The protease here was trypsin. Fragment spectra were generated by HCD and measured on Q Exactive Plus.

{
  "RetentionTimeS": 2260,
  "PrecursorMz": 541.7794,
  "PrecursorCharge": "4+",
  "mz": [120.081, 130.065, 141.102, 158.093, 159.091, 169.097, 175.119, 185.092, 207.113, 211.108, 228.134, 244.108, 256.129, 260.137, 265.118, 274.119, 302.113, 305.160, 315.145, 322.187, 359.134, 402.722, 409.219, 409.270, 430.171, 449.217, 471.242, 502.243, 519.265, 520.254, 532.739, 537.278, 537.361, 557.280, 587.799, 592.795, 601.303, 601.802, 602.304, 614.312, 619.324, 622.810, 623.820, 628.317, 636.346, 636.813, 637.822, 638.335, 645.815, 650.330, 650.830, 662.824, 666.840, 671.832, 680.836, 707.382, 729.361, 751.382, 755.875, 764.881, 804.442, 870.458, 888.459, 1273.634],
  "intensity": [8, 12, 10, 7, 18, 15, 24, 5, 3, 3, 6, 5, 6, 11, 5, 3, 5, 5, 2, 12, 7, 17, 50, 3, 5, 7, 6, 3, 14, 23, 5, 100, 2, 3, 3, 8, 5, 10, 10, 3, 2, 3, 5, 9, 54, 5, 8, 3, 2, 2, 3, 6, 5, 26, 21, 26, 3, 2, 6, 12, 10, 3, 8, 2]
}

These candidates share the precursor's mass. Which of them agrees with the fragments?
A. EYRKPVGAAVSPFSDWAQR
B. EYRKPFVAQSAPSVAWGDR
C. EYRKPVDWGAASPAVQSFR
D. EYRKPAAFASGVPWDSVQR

C - EYRKPVDWGAASPAVQSFR.

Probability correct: 99%
Peak assignments: 175.119 -> y1, 322.187 -> y2, 409.219 -> y3, 537.278 -> y4, 636.346 -> y5, 707.382 -> y6, 804.442 -> y7, 402.722 -> y7^2, 449.217 -> b3, 888.459 -> b7, 601.802 -> b10^2, 1273.634 -> b11, 680.836 -> b12^2, 729.361 -> b13^2, 764.881 -> b14^2, 158.093 -> y1-NH3, 305.160 -> y2-NH3, 519.265 -> y4-H2O, 520.254 -> y4-NH3, 260.137 -> y4-H2O^2, 619.324 -> y5-NH3, 557.280 -> b9-H2O^2, 592.795 -> b10-H2O^2, 628.317 -> b11-H2O^2, 671.832 -> b12-H2O^2, 755.875 -> b14-H2O^2, 265.118 -> a2, 141.102 -> internal PA-CO, 169.097 -> internal PA, 185.092 -> internal SP, 228.134 -> internal VQ, 244.108 -> internal WG, 256.129 -> internal ASP, 274.119 -> internal DW-CO, 302.113 -> internal DW, 315.145 -> internal WGA, 359.134 -> internal DWG, 430.171 -> internal DWGA, 120.081 -> Imm-F, 159.091 -> Imm-W, 602.304 -> b10^2 iso1